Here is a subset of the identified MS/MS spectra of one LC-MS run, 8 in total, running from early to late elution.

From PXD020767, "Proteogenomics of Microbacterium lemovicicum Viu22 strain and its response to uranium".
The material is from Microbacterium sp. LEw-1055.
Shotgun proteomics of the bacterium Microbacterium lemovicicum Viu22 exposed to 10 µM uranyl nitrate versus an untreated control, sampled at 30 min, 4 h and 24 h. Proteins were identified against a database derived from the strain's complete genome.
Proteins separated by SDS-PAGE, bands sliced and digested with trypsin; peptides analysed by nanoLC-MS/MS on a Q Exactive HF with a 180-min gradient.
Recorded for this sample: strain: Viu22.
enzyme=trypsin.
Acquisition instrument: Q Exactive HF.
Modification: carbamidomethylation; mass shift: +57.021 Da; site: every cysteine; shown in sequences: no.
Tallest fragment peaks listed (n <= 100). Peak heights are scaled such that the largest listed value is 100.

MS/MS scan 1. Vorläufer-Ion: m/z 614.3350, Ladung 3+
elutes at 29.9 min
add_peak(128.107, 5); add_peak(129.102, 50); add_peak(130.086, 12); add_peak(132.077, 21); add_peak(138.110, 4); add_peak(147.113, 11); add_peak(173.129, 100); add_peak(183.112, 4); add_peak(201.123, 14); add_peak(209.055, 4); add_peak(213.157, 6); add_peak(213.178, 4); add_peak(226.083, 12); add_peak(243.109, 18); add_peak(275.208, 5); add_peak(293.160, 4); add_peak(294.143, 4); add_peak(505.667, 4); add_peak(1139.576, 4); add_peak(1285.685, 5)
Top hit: SLNQIDAENNRPTLKK [fairly high, 90%]
Explained intensity: 77%
Order not shown by the fragments: S1-L2, N3-I5, D6-L14
Peak identities:
129.102: y1-H2O+
130.086: y1-NH3+
138.110: y2++
147.113: y1+
173.129: a2+
183.112: b2-H2O+
201.123: b2+
243.109: internal NQ
275.208: y2+
1285.685: y11+

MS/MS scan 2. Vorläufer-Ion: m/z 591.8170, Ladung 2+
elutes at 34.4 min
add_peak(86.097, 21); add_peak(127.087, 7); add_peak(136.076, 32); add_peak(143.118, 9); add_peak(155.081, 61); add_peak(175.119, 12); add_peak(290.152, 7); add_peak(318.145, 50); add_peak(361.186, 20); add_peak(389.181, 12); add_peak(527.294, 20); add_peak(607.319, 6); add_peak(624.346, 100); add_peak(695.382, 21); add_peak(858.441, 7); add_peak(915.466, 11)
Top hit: VAPGYAPPASPR [high, 99%]
Explained intensity: 88%
Order not shown by the fragments: V1-P3, P8-P11
Peak identities:
127.087: internal PG-CO
136.076: Y immonium
143.118: a2+
155.081: internal PG
175.119: y1+
318.145: internal PGY
389.181: internal APGY
527.294: y5+
607.319: y6-NH3+
624.346: y6+
695.382: y7+
858.441: y8+
915.466: y9+

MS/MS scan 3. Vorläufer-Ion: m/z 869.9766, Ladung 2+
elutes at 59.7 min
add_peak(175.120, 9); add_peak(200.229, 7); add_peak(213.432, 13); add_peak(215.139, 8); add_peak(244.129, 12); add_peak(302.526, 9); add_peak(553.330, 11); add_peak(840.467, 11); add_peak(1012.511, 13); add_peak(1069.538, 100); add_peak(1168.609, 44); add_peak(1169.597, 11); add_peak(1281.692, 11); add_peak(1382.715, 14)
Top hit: VGSITLVGGDTAATHLAR [fairly high, 90%]
Explained intensity: 80%
Order not shown by the fragments: V1-S3, I4-T5, G9-D10, T11-A17
Peak identities:
175.120: y1+
215.139: internal IT
244.129: b3+
553.330: b6-H2O+
840.467: y8+
1012.511: y10+
1069.538: y11+
1168.609: y12+
1281.692: y13+

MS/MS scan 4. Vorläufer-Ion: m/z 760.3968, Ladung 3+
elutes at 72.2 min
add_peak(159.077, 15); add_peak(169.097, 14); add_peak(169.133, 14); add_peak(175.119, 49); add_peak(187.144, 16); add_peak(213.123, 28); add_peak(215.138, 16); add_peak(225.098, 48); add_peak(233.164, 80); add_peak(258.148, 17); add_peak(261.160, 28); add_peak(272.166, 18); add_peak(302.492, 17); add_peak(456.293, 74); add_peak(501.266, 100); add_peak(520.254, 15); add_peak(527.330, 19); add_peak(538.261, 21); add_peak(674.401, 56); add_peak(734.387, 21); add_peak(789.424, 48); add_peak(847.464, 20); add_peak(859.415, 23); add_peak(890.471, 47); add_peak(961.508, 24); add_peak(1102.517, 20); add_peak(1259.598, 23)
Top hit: EISHAPVIASGGAGAATDFAPAIR [fairly high, 90%]
Explained intensity: 56%
Order not shown by the fragments: E1-A5, P6-V7, A9-A15, P21-I23
Peak identities:
159.077: internal AS
169.097: internal AP
175.119: y1+
215.138: a2+
225.098: internal SH
456.293: y4+
520.254: b5-H2O+
527.330: y5+
538.261: b5+
674.401: y6+
734.387: b7+
789.424: y7+
847.464: b8+
890.471: y8+
961.508: y9+

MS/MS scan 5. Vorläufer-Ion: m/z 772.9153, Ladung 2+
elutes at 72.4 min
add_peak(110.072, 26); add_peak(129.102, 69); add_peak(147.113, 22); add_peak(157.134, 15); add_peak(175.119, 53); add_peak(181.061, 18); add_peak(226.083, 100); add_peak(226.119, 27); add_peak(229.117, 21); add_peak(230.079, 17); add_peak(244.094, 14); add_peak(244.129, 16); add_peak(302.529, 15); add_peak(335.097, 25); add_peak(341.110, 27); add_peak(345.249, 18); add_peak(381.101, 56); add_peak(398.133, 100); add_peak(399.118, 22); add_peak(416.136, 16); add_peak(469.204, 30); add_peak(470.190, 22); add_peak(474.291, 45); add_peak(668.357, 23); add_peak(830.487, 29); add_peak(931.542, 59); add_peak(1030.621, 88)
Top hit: ENDGVVTGSVIEVVK [high, 99%]
Explained intensity: 71%
Order not shown by the fragments: E1-N2, D3-G4, G8-I11
Peak identities:
129.102: y1-H2O+
147.113: y1+
226.083: b2-H2O+
226.119: internal GSV-H2O
229.117: internal EV
230.079: internal ND
244.094: b2+
244.129: internal GSV
341.110: b3-H2O+
345.249: y3+
398.133: b4-H2O+
399.118: b4-NH3+
416.136: b4+
474.291: y4+
830.487: y8+
931.542: y9+
1030.621: y10+

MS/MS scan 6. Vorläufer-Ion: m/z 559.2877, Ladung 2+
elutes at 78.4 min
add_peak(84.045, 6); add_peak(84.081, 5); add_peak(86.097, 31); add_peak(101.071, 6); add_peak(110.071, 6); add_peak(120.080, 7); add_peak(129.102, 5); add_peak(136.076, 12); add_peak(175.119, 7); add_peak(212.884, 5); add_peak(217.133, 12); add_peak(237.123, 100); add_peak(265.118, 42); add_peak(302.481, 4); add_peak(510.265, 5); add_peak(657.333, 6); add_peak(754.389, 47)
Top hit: TYVPFSFTR [high, 99%]
Explained intensity: 74%
Order not shown by the fragments: T1-Y2, S6-T8
Peak identities:
120.080: F immonium
136.076: Y immonium
175.119: y1+
237.123: a2+
265.118: b2+
510.265: y4+
657.333: y5+
754.389: y6+

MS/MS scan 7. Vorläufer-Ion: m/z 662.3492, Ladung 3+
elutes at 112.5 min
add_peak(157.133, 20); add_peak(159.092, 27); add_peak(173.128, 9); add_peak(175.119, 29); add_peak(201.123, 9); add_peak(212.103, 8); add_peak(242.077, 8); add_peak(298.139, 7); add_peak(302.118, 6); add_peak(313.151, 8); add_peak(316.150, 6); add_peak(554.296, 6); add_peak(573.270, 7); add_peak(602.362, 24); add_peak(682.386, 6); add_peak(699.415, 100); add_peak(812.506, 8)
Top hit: IAWDSLIGSDDLPNTIVR [fairly high, 90%]
Explained intensity: 93%
Order not shown by the fragments: I1-S5, L6-D11, N14-V17
Peak identities:
157.133: a2+
159.092: W immonium
173.128: internal SL-CO
175.119: y1+
201.123: internal SL
212.103: internal PN
298.139: internal DSL-H2O
313.151: internal PNT
316.150: internal DSL
573.270: b5+
602.362: y5+
682.386: y6-NH3+
699.415: y6+
812.506: y7+

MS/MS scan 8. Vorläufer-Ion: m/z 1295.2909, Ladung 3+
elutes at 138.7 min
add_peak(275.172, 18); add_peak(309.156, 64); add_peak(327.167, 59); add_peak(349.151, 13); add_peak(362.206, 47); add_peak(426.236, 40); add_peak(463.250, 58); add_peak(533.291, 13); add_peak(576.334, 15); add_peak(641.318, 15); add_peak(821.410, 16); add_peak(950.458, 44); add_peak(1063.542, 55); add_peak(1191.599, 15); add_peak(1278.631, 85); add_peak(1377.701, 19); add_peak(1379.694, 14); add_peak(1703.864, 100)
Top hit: SQLEDLGYQVDLQYANDDIPTQVSQIENMITSGAK [fairly high, 90%]
Explained intensity: 94%
Order not shown by the fragments: S1-I19, P20-Q22, N28-M29, G33-K35
Peak identities:
275.172: y3+
309.156: internal PTQ-H2O
327.167: internal PTQ
349.151: internal GYQ
362.206: y4+
426.236: internal PTQV
463.250: y5+
576.334: y6+
821.410: y8+
950.458: y9+
1063.542: y10+
1191.599: y11+
1278.631: y12+
1377.701: y13+
1703.864: y16+